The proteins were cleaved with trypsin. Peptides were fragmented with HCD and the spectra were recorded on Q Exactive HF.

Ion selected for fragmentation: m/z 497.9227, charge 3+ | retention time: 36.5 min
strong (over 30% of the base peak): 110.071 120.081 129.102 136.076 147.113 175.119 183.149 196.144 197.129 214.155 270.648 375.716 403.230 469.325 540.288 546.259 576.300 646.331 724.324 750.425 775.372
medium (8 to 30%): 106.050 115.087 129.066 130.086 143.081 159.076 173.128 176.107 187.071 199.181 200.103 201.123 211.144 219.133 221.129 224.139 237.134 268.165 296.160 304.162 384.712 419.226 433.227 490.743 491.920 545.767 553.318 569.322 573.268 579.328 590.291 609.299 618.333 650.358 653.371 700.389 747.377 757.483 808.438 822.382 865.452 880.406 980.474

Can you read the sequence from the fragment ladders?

The neutral mass calculated from the precursor m/z 497.9227 and charge 3+ is 1490.746 Da.

From a start of water plus a proton (19.018), the y ions read from the C-terminal end:
y1 175.119: +156.101 = R
y2 304.162: +129.043 = E
y3 403.230: +99.068 = V
y4 540.288: +137.058 = H
y5 653.371: +113.083 = L/I
y6 750.425: +97.054 = P
y7 865.452: +115.027 = D
y8 980.474: +115.022 = D
Difference between MH+ and the last y ion: 511.28 = unidentified residues

That gives <gap 511.28>DDPLHVER; these steps do not settle the rest. Leu and Ile weigh the same, so both are written L.

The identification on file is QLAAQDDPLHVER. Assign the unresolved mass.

511.28 = QLAAQ (calculated 511.275)
Its calculated mass is 1490.748 Da, and the precursor gives 1490.746.

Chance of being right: 99%
Peaks accounted for:
immonium H: 110.071
internal-AA-CO: 115.087
internal-AA: 143.081
y1: 175.119
internal-PL-CO: 183.149
internal-AQ: 200.103
internal-PL: 211.144
a2: 214.155
b2-H2O: 224.139
internal-HV: 237.134
y4^2: 270.648
b3-NH3: 296.160
y2: 304.162
y6^2: 375.716
y3: 403.230
y7^2: 433.227
y8^2: 490.743
precursor-H2O^3: 491.920
y4: 540.288
y9-H2O^2: 545.767
y9-NH3^2: 546.259
y10^2: 590.291
b6-H2O: 609.299
y5: 653.371
b7-H2O: 724.324
y6: 750.425
y7: 865.452
y8: 980.474